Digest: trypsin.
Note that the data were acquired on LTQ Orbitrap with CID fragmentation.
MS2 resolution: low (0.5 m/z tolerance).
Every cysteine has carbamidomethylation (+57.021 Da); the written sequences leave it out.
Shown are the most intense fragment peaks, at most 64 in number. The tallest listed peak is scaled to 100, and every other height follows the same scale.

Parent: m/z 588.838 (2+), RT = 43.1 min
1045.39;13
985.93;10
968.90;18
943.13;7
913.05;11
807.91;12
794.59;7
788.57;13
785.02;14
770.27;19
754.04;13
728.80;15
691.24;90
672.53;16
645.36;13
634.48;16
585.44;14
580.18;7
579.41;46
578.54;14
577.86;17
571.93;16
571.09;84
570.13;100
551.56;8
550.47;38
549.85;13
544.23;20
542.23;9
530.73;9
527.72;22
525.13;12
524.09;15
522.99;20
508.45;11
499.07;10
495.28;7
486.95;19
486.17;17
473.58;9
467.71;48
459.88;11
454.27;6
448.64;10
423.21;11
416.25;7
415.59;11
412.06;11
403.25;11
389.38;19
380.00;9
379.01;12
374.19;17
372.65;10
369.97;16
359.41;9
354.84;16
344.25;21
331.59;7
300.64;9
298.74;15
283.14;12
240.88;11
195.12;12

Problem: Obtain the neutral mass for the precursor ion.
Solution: Evaluating 2 × (m/z − 1.00728) gives 1175.661 Da.

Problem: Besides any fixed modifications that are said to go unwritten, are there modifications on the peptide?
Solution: No, none.

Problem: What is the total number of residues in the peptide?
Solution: 11 residues in total.

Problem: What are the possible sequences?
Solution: EATALGFLNLK (99%)

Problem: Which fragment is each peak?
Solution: 374.19 is y3 | 486.17 is b5 | 579.41 is precursor-H2O++ | 634.48 is y5 | 691.24 is y6

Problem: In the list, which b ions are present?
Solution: b5.

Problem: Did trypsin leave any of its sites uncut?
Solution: None were missed.

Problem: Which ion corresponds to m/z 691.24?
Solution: m/z 691.24 is y6: the last 6 residues (GFLNLK), charge 1+.

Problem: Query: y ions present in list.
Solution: y3, y5 and y6.